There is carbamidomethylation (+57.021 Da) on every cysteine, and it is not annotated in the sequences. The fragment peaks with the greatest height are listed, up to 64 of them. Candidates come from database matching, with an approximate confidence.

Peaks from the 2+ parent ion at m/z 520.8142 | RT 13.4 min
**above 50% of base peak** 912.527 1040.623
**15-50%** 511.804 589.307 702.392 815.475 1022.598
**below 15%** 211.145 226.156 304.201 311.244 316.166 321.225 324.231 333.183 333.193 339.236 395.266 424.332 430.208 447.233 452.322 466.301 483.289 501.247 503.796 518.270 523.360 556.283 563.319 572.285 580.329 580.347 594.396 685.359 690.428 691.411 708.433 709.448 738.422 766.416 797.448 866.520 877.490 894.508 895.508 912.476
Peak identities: {"y2": 333.193, "y3": 447.233, "y4": 518.270, "y5": 589.307, "y6": 702.392, "y7": 815.475, "y8": 912.527, "b2": 226.156, "b3": 339.236, "b4": 452.322, "b5": 523.360, "b6": 594.396, "b7": 708.433, "y2-NH3": 316.166, "y3-NH3": 430.208, "y4-NH3": 501.247, "y5-NH3": 572.285, "y6-NH3": 685.359, "y8-NH3": 895.508, "b3-H2O": 321.225, "b7-H2O": 690.428, "b7-NH3": 691.411, "b8-NH3": 877.490, "a3": 311.244, "precursor-H2O 2+": 511.804, "precursor": 1040.623, "internal PI": 211.145, "internal PIIA": 395.266, "internal PIIAA": 466.301, "internal PIIAAN": 580.347}
Potential peptides:
1. KPIIAANWK [near certain]
Mods: none
Precursor mass error: -3.8 ppm
Explained intensity: 84%
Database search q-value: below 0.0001
Protein match: Triosephosphate isomerase (tpiA, B2UP29)
Position in protein: 4-12
Species: Akkermansia muciniphila
Residues whose order the peaks leave open: W8-K9

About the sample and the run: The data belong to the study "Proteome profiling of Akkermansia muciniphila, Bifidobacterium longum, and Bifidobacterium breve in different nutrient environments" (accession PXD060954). The sample was sourced from Akkermansia muciniphila ATCC BAA-835. Sample conditions: strain: ATCC BAA-835; treatment: monoculture; medium: BHI base medium; material: cell pellet; time: 24 h. Protein cleavage by trypsin. The instrument was timsTOF Pro.